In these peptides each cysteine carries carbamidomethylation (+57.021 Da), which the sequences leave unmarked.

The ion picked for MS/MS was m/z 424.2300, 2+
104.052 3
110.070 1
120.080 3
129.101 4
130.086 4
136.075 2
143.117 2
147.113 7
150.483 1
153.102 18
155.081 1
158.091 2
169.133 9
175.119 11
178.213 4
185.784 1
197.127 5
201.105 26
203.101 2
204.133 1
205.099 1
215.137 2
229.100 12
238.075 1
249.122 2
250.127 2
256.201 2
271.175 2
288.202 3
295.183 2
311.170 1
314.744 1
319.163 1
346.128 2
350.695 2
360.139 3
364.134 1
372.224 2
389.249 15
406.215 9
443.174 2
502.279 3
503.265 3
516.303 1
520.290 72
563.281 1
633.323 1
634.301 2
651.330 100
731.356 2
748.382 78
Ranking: {"VPMMTLR": "99%"}
Modified residues: none
Formula: C36H66N10O9S2
Error: -0.1 ppm
Matched intensity: 82%
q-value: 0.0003
Neutral mass: 846.445 Da
Stretches of unproven order: none
Peaks accounted for:
104.05  M immonium
158.09  y1-NH3
169.13  a2
175.12  y1
197.13  b2
201.11  internal PM-CO
215.14  internal TL
229.10  internal PM
271.18  y2-NH3
288.20  y2
360.14  internal PMM
364.13  internal MMT
372.22  y3-NH3
389.25  y3
502.28  y4-H2O
503.27  y4-NH3
520.29  y4
633.32  y5-H2O
634.30  y5-NH3
651.33  y5
731.36  y6-NH3
748.38  y6

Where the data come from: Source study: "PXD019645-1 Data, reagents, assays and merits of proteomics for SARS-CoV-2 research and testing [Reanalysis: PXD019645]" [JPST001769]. Cleaved with trypsin. Mass spectrometer: Orbitrap Fusion Lumos.